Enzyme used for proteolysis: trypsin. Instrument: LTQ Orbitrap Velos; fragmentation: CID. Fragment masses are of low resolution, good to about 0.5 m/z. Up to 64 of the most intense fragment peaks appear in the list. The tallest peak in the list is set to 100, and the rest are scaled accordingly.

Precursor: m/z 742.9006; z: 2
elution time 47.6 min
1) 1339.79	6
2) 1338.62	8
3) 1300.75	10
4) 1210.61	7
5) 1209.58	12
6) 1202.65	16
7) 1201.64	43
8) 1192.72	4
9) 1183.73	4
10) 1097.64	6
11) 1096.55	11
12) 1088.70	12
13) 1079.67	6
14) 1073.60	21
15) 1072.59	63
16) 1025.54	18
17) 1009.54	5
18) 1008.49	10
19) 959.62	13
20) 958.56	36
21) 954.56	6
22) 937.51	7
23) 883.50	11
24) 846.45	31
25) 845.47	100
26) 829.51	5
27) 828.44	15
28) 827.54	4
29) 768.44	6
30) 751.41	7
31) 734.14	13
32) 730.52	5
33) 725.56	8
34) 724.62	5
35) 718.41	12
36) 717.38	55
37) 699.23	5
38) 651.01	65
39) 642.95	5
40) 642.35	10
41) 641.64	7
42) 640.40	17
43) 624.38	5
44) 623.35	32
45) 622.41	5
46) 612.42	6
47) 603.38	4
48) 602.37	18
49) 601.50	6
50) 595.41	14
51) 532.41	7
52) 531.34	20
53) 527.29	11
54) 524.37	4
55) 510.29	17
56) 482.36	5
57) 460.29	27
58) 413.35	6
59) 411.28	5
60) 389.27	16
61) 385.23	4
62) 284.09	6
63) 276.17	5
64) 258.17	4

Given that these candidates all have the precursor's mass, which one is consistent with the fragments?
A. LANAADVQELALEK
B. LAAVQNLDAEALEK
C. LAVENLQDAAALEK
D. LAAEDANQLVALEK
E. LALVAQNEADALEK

Answer C: LAVENLQDAAALEK.

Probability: 99%
Identified fragments: 258.17 is y2-H2O, 276.17 is y2, 284.09 is b3, 385.23 is a4, 389.27 is y3, 413.35 is b4, 460.29 is y4, 510.29 is b5-NH3, 527.29 is b5, 531.34 is y5, 532.41 is y5 isotope, 601.50 is y11 2+, 602.37 is y6, 603.38 is y6 isotope, 612.42 is a6, 622.41 is b6-H2O, 623.35 is b6-NH3, 624.38 is b6-NH3 isotope, 640.40 is b6, 651.01 is y12 2+, 717.38 is y7, 718.41 is y7 isotope, 734.14 is parent-H2O 2+, 751.41 is b7-NH3, 768.44 is b7, 827.54 is y8-H2O, 828.44 is y8-NH3, 829.51 is y8-NH3 isotope, 845.47 is y8, 846.45 is y8 isotope, 883.50 is b8, 937.51 is b9-NH3, 954.56 is b9, 958.56 is y9, 959.62 is y9 isotope, 1008.49 is b10-NH3, 1009.54 is b10-NH3 isotope, 1025.54 is b10, 1072.59 is y10, 1073.60 is y10 isotope, 1079.67 is b11-NH3, 1096.55 is b11, 1097.64 is b11 isotope, 1183.73 is y11-H2O, 1192.72 is b12-NH3, 1201.64 is y11, 1202.65 is y11 isotope, 1209.58 is b12, 1210.61 is b12 isotope, 1300.75 is y12, 1338.62 is b13, 1339.79 is b13 isotope